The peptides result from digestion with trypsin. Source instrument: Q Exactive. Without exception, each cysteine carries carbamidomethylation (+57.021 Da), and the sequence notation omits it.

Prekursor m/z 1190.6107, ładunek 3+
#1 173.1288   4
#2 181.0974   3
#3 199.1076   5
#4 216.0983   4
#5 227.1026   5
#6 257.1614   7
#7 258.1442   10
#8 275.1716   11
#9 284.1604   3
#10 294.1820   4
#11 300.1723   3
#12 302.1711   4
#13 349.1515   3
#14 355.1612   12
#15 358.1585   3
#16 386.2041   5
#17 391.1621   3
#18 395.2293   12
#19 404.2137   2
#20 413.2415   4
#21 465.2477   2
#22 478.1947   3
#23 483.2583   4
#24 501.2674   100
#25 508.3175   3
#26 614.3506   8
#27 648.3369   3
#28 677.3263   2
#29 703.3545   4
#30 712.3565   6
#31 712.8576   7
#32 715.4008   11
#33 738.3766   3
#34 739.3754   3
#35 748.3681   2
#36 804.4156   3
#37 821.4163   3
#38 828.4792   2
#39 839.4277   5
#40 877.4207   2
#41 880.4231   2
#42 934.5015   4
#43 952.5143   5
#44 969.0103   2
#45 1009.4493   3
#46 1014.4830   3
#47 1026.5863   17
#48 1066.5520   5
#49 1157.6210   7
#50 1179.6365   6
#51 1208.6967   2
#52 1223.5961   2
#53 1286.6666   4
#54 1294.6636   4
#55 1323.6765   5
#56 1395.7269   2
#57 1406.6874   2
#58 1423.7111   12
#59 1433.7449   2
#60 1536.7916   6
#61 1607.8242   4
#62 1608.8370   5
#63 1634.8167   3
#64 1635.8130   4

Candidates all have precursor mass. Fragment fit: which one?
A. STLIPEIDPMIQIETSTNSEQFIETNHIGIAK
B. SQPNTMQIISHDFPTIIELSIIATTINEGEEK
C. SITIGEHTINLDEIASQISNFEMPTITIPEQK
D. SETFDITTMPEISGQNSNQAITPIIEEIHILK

SITIGEHTINLDEIASQISNFEMPTITIPEQK, choice C. Matched b and y ions: 2 for A, 1 for B, 23 for C and 0 for D.

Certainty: confident, 99%
Explained peaks: [(173.1288, "a2+"), (181.0974, "int(PT-H2O)"), (199.1076, "int(PT)"), (216.0983, "int(SQ)"), (227.1026, "int(PE)"), (257.1614, "y2-H2O+"), (258.1442, "y2-NH3+"), (275.1716, "y2+"), (284.1604, "b3-H2O+"), (302.1711, "b3+"), (349.1515, "int(SNF)"), (355.1612, "int(PEQ)"), (358.1585, "int(LDE)"), (386.2041, "y3-H2O+"), (391.1621, "int(NFE)"), (404.2137, "y3+"), (413.2415, "int(PTIT)"), (478.1947, "int(SNFE)"), (483.2583, "y4-H2O+"), (501.2674, "y4+"), (614.3506, "y5+"), (703.3545, "b13-H2O++"), (712.3565, "b13++"), (712.8576, "b13++ isotope"), (715.4008, "y6+"), (738.3766, "b7+"), (804.4156, "b15++"), (821.4163, "b8-H2O+"), (828.4792, "y7+"), (839.4277, "b8+"), (934.5015, "b9-H2O+"), (952.5143, "b9+"), (1026.5863, "y9+"), (1066.5520, "b10+"), (1157.6210, "y10+"), (1179.6365, "b11+"), (1286.6666, "y11+"), (1294.6636, "b12+"), (1406.6874, "b13-NH3+"), (1423.7111, "b13+"), (1433.7449, "y12+"), (1536.7916, "b14+"), (1607.8242, "b15+"), (1608.8370, "b15+ isotope"), (1634.8167, "y14+"), (1635.8130, "y14+ isotope")]